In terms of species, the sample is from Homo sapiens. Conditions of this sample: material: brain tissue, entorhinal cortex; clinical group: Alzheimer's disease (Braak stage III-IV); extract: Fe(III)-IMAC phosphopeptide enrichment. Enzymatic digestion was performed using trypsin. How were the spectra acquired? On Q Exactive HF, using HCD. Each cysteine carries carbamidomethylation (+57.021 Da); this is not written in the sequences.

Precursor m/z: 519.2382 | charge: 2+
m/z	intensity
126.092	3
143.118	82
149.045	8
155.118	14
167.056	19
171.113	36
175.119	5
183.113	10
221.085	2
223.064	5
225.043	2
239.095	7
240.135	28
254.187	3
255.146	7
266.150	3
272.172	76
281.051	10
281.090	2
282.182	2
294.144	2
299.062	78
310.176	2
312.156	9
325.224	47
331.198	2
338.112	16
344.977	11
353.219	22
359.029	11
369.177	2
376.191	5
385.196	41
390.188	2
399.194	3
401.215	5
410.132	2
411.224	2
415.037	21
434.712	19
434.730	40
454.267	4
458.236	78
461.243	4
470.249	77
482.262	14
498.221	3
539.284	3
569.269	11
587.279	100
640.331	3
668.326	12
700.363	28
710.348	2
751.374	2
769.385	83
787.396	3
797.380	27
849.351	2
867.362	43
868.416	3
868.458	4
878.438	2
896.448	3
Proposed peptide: AVS(ph)LEGEPR, probability 0.99
Mods: phosphorylation on S3; Chemical formula: C40H69N12O18P; Calculated mass: 1036.4590 Da; Error: +2.7 ppm; Explained intensity: 70%; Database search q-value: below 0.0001; From protein: Disks large homolog 2 (DLG2, Q15700); Precursor neutral mass: 1036.462 Da
Peak labels:
126.092	3	none
143.118	82	a2
149.045	8	none
155.118	14	none
167.056	19	none
171.113	36	b2
175.119	5	y1
183.113	10	none
221.085	2	none
223.064	5	none
225.043	2	none
239.095	7	none
240.135	28	b3-98
254.187	3	none
255.146	7	y2-17
266.150	3	none
272.172	76	y2
281.051	10	none
281.090	2	int S(ph)L
282.182	2	none
294.144	2	y5^2
299.062	78	none
310.176	2	none
312.156	9	none
325.224	47	none
331.198	2	none
338.112	16	b3
344.977	11	none
353.219	22	b4-98
359.029	11	none
369.177	2	none
376.191	5	none
385.196	41	y7-98^2
390.188	2	none
399.194	3	none
401.215	5	y3
410.132	2	int S(ph)LE
411.224	2	none
415.037	21	none
434.712	19	none
434.730	40	y8-98^2
454.267	4	none
458.236	78	y4
461.243	4	none
470.249	77	precursor-98^2
482.262	14	b5-98
498.221	3	none
539.284	3	b6-98
569.269	11	y5-18
587.279	100	y5
640.331	3	none
668.326	12	b7-98
700.363	28	y6
710.348	2	none
751.374	2	none
769.385	83	y7-98
787.396	3	none
797.380	27	none
849.351	2	y7-18
867.362	43	y7
868.416	3	none
868.458	4	y8-98
878.438	2	none
896.448	3	none